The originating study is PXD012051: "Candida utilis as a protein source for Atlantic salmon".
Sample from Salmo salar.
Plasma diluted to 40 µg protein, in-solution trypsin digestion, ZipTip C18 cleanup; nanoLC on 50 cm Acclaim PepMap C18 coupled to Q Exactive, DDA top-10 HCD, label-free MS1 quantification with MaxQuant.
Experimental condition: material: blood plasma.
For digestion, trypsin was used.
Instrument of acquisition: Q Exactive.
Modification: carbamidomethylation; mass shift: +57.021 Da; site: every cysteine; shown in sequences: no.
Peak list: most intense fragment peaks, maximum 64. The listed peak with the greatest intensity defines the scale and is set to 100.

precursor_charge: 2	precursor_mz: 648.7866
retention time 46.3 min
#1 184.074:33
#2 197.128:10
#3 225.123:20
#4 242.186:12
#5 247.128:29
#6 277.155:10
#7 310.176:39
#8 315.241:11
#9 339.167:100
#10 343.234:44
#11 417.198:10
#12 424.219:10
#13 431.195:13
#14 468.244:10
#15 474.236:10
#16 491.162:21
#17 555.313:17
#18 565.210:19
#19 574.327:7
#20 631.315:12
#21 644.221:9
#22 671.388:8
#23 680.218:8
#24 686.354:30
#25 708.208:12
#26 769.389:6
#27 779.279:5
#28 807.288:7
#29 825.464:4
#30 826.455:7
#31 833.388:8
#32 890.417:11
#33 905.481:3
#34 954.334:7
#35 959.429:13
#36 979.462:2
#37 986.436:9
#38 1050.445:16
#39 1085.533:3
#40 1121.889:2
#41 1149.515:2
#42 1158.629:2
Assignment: KITPDMM[Oxidation]GCVE (almost certain, 98%)
Modifications: oxidation on M7; Elemental formula: C52H89N13O19S3; Theoretical neutral mass: 1295.5560 Da; Bond coverage: 8 of 10; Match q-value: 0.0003; Protein match: Hemopexin (hpxb, A0A1S3MVQ2); Location: 430-440; Precursor neutral mass: 1295.559 Da
Annotation:
* 343.234 = b3
* 686.354 = b6
* 247.128 = y2
* 491.162 = internal-PDMM[Oxidation]
* 555.313 = b5
* 1050.445 = b9
* 242.186 = b2
* 315.241 = a3
* 890.417 = b8
* 417.198 = b7++
* 833.388 = b7
* 954.334 = y8
* 769.389 = b7-CH4SO
* 1149.515 = b10